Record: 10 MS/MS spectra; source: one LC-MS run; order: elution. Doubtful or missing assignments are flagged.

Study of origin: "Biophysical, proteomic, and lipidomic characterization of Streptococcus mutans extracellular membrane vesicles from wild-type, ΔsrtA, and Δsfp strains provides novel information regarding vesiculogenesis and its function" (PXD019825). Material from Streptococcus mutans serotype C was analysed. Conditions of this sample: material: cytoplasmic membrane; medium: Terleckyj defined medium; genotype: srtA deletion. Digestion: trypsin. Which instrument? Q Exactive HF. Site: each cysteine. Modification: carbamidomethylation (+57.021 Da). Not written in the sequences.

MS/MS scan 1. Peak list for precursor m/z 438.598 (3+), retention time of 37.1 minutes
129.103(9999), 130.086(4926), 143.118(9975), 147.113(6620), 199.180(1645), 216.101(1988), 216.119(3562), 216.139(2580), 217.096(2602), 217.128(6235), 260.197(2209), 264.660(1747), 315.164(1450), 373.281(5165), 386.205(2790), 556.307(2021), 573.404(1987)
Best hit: GIKEGAANSILIK
Probability: 90%
Lower-ranked matches: none
Formula: C58H104N16O18
Matched intensity: 68%
From protein: Enolase (eno, Q8DTS9)
Protein's organism: Streptococcus mutans
Precursor neutral mass: 1312.772 Da
Identified fragments:
129.103 y(1)-H2O
130.086 y(1)-NH3
143.118 a(2)
147.113 y(1)
260.197 y(2)
373.281 y(3)
386.205 internal KEGA
556.307 b(6)
573.404 y(5)

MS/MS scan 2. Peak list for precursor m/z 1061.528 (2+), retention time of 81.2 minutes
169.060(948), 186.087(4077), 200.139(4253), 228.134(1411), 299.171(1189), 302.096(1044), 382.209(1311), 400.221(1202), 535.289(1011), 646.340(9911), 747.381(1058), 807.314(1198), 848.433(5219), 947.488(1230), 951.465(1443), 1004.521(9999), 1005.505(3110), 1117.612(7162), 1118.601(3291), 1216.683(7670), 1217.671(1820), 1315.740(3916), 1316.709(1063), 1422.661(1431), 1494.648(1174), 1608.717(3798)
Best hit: NIDGDEYVVIGVTTPETATK
Probability: 90%
Lower-ranked matches: none
Formula: C92H148N22O35
Matched intensity: 67%
From protein: 5'-nucleotidase C-terminal domain-containing protein (IGS65_002255, A0AAX1K3E7)
Protein's organism: Streptococcus mutans
Precursor neutral mass: 2121.041 Da
Identified fragments:
200.139 a(2)
228.134 b(2)
302.096 internal GDE
646.340 y(6)
747.381 y(7)
807.314 b(7)
848.433 y(8)
947.488 y(9)
1004.521 y(10)
1117.612 y(11)
1216.683 y(12)
1315.740 y(13)

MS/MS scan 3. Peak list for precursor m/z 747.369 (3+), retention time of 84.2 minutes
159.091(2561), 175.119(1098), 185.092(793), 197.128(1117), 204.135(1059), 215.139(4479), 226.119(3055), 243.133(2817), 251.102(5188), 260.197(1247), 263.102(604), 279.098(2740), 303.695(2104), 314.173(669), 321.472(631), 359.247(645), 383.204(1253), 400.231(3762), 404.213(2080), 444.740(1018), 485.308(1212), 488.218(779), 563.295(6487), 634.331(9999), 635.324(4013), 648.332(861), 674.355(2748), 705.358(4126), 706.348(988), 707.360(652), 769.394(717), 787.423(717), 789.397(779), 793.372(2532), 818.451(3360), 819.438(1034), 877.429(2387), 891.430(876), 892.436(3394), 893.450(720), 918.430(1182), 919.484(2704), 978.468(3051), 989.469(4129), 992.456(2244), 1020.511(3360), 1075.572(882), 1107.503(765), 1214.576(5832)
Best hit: KVSEEYGVQLESWGPFAEGK
Probability: 99%
Lower-ranked matches: none
Formula: C102H150N24O33
Matched intensity: 22%
From protein: Aldo/keto reductase (IGS65_004615, A0AAX1K4W7)
Protein's organism: Streptococcus mutans
Precursor neutral mass: 2239.085 Da
Identified fragments:
159.091 immonium W
204.135 y(2)
404.213 y(4)
648.332 y(6)
705.358 y(7)
793.372 b(7)
891.430 y(8)
892.436 b(8)
978.468 y(9)
1020.511 b(9)
1107.503 y(10)

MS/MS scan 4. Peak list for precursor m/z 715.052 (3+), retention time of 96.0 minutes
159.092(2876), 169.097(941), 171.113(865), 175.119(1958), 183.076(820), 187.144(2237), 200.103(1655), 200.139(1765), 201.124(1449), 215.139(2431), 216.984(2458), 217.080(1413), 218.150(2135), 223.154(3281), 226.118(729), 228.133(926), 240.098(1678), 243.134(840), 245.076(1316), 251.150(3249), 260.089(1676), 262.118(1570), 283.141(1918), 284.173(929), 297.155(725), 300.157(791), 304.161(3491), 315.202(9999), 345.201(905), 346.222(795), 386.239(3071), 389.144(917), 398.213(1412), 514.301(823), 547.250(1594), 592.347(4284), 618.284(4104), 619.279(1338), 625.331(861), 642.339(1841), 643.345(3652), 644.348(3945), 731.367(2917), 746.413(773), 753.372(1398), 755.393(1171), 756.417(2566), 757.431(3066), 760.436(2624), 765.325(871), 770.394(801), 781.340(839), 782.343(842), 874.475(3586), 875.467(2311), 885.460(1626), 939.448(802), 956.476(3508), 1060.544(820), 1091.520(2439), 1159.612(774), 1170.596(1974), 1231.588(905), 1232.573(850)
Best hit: HILIDPANVTIWQMINHK
Probability: 99%
Lower-ranked matches: none
Formula: C98H155N27O25S
Matched intensity: 29%
From protein: Transport permease protein (rgpCc, O82875)
Protein's organism: Streptococcus mutans
Precursor neutral mass: 2142.134 Da
Identified fragments:
159.092 immonium W
223.154 a(2)
251.150 b(2)
283.141 internal PAN
284.173 y(2)
345.201 b(6)^2
346.222 b(3)-H2O
398.213 y(3)
592.347 b(5)
642.339 y(5)
753.372 y(6)-NH3
760.436 b(7)
770.394 y(6)
874.475 b(8)
939.448 y(7)-NH3
956.476 y(7)
1170.596 y(9)
Likely co-fragmented peptide: DGSFFNIETDEELEQAPAK (3+), giving y(2) 218.150, b(3) 260.089, y(3) 315.202, y(4) 386.239, y(5) 514.301, y(8) 885.460

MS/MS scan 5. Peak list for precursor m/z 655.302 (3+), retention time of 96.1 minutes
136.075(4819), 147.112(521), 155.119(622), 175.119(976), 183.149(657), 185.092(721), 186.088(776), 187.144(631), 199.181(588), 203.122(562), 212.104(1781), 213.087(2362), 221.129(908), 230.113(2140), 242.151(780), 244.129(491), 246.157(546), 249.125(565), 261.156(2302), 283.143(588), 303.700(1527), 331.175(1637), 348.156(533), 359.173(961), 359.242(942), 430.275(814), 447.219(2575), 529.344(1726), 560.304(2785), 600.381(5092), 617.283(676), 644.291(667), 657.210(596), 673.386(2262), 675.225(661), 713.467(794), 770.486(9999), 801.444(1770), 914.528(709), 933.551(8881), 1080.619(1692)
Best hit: DSDGDGQPDYLQLIADNK
Probability: 90%
Lower-ranked matches: none
Formula: C82H126N22O34
Matched intensity: 28%
From protein: 5'-nucleotidase C-terminal domain-containing protein (IGS65_002255, A0AAX1K3E7)
Protein's organism: Streptococcus mutans
Precursor neutral mass: 1962.884 Da
Identified fragments:
136.075 immonium Y
147.112 y(1)
244.129 y(2)-NH3
261.156 y(2)
447.219 y(4)
560.304 y(5)
657.210 b(7)-H2O
673.386 y(6)
675.225 b(7)
801.444 y(7)
914.528 y(8)
Likely co-fragmented peptide: GATFYGIAVALAR (2+), giving y(1) 175.119, b(3) 230.113, y(2) 246.157, y(3) 359.242, y(4) 430.275, y(5) 529.344, y(6) 600.381, y(7) 713.467, y(8) 770.486, y(9) 933.551, y(10) 1080.619

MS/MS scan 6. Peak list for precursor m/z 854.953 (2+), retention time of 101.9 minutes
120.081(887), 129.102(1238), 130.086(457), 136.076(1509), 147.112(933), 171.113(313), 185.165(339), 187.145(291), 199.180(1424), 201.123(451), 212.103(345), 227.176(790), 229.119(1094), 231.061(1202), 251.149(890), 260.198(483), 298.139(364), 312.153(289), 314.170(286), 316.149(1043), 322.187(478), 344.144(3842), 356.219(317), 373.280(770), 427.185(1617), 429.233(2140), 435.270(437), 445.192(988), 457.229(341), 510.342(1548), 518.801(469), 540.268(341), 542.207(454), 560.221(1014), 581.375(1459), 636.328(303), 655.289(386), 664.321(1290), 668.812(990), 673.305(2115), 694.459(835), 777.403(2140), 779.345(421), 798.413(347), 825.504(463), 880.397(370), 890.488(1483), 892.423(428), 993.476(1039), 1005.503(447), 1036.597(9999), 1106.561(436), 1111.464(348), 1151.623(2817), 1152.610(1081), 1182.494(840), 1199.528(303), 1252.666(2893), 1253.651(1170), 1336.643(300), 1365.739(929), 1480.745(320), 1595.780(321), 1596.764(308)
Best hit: INDLTDPNMLAHLLK picked at isotope +1
Probability: 90%
Lower-ranked matches: none
Formula: C75H126N20O23S
Matched intensity: 44%
Precursor neutral mass: 1707.891 Da (M+1 peak)
Identified fragments:
129.102 y(1)-H2O
130.086 y(1)-NH3
147.112 y(1)
260.198 y(2)
322.187 internal LAH
373.280 y(3)
435.270 internal LAHL
445.192 internal DLTD
510.342 y(4)
518.801 y(9)^2
540.268 b(5)-NH3
581.375 y(5)
655.289 b(6)-NH3
664.321 internal PNMLAH
694.459 y(6)
825.504 y(7)
1036.597 y(9)
1151.623 y(10)
1252.666 y(11)
1365.739 y(12)

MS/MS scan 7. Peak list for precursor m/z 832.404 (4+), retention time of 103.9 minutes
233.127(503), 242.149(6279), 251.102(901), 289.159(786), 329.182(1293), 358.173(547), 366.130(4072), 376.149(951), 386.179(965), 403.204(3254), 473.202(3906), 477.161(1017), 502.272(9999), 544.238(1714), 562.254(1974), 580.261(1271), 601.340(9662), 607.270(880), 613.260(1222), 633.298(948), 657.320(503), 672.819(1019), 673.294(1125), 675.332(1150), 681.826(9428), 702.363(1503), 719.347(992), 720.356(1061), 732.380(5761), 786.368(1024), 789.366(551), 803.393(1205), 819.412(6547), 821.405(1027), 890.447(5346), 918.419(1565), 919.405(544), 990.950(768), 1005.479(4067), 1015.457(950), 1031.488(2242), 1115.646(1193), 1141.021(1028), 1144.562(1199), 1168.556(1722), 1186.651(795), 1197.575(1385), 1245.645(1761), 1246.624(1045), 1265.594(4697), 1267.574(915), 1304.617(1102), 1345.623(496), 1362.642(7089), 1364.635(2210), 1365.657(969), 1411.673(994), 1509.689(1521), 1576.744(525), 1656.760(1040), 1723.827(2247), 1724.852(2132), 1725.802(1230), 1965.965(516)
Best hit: IQSYDLTILEDNKHFFPPYDASMVVNNR
Probability: 90%
Lower-ranked matches: none
Formula: C150H224N38O46S
Matched intensity: 68%
From protein: Osmoprotectant ABC transporter substrate-binding protein (IGS65_007395, A0AAX1K1X3)
Protein's organism: Streptococcus mutans
Precursor neutral mass: 3325.587 Da
Identified fragments:
242.149 b(2)
251.102 internal SY
289.159 y(2)
329.182 b(3)
358.173 internal DNK
366.130 internal SYD
376.149 internal PYD
386.179 y(3)-NH3
403.204 y(3)
473.202 internal PPYD
502.272 y(4)
544.238 internal PPYDA
601.340 y(5)
607.270 b(5)
633.298 y(11)^2
672.819 y(12)-H2O^2
681.826 y(12)^2
720.356 b(6)
732.380 y(6)
803.393 b(7)-H2O
819.412 y(7)
821.405 b(7)
890.447 y(8)
1005.479 y(9)
1265.594 y(11)
1345.623 y(12)-NH3
1362.642 y(12)
1576.744 b(27)^2

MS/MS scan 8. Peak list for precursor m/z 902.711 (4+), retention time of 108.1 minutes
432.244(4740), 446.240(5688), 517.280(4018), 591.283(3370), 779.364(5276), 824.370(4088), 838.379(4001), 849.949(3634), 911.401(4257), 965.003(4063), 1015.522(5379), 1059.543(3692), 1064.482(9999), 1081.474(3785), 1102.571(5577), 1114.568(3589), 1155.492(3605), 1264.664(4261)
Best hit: TPEVDQFYTPLLSSTMVSDELERPNVVKLGDK
Probability: 60%
Lower-ranked matches: none
Precursor neutral mass: 3606.815 Da
Identified fragments:
432.244 y(4)
849.949 y(15)^2
965.003 y(17)^2
1015.522 y(18)^2
1059.543 b(28)^3
1081.474 b(9)
1102.571 y(20)^2

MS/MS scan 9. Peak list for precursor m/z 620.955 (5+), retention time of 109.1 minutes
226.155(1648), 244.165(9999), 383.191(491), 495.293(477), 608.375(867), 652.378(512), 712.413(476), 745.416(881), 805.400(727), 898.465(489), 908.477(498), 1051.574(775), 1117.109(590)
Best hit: QALSLLMATIKRPELLLLDEHTAALDPK
Probability: 60%
Lower-ranked matches: none
Precursor neutral mass: 3099.739 Da
Identified fragments:
226.155 y(2)-H2O
244.165 y(2)
383.191 b(4)-NH3
495.293 b(5)-H2O
608.375 b(6)-H2O
712.413 b(13)^2

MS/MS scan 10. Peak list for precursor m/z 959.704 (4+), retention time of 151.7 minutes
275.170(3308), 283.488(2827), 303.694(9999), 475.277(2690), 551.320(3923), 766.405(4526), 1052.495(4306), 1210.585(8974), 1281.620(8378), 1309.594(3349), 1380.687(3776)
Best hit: GKQTFEDFVADAFDEVDNGADIAVASEEVSQYIQK
Probability: 60%
Lower-ranked matches: none
Precursor neutral mass: 3834.787 Da
Identified fragments:
275.170 y(2)
551.320 y(4)
766.405 y(6)
1052.495 b(9)
1210.585 y(10)
1281.620 y(11)
1309.594 b(12)
1380.687 y(12)